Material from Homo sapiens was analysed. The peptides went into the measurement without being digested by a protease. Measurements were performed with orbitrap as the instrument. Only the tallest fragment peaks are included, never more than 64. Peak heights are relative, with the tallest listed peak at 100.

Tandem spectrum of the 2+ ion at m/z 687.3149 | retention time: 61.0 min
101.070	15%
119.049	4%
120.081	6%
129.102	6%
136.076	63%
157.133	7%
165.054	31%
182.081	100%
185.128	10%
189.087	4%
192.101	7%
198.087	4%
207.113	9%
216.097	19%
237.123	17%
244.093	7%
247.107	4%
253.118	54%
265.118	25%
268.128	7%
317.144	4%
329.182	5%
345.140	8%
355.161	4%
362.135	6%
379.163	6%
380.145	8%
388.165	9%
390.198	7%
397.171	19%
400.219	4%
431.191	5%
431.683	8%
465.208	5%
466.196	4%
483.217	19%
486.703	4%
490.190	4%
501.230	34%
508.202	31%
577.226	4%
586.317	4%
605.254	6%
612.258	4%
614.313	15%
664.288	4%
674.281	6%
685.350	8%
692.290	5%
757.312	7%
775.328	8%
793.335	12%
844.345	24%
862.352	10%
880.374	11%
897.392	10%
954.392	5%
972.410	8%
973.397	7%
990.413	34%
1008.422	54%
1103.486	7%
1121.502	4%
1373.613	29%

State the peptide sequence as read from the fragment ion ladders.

At charge 2+, a precursor m/z of 687.3149 gives a neutral mass of 1372.615 Da.

Start at 1.007 (a proton) and follow the b series from the N-terminus:
b2 265.118: +264.111 = a gap (could be T + Y, in either order)
b3 380.145: +115.027 = D
b4 508.202: +128.057 = Q
b5 605.254: +97.052 = P
b6 692.290: +87.036 = S
b7 793.335: +101.045 = T
b8 880.374: +87.039 = S
b9 1008.422: +128.048 = Q
b10 1121.502: +113.080 = L/I
Delta (MH+ - H2O - last b): 234.11 = a gap (could be A + Y, or F + S, or H + P, in either order)

So far the sequence reads [264.111 Da]DQPSTSQL[234.11 Da], with masses in place of the unread parts. Any L could be I.

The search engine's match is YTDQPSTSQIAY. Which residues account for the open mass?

YT accounts for the 264.111 gap (calc. 264.111).
AY accounts for the 234.11 gap (calc. 234.100).
Calculated mass 1372.615 Da; observed 1372.615 Da.

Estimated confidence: 99%
Labelled peaks: 101.070 (immonium Q) | 136.076 (immonium Y) | 157.133 (internal IA-28) | 182.081 (y1) | 185.128 (internal IA) | 189.087 (internal ST) | 198.087 (internal SQ-18) | 216.097 (internal SQ) | 237.123 (a2) | 244.093 (internal DQ) | 247.107 (b2-18) | 253.118 (y2) | 265.118 (b2) | 317.144 (internal TSQ) | 329.182 (internal SQI) | 345.140 (internal TDQ) | 362.135 (b3-18) | 380.145 (b3) | 400.219 (internal SQIA) | 490.190 (b4-18) | 501.230 (internal PSTSQ) | 508.202 (b4) | 605.254 (b5) | 614.313 (internal PSTSQI) | 664.288 (a6) | 674.281 (b6-18) | 692.290 (b6) | 775.328 (b7-18) | 793.335 (b7) | 862.352 (b8-18) | 880.374 (b8) | 990.413 (b9-18) | 1008.422 (b9) | 1103.486 (b10-18) | 1121.502 (b10) | 1373.613 (p)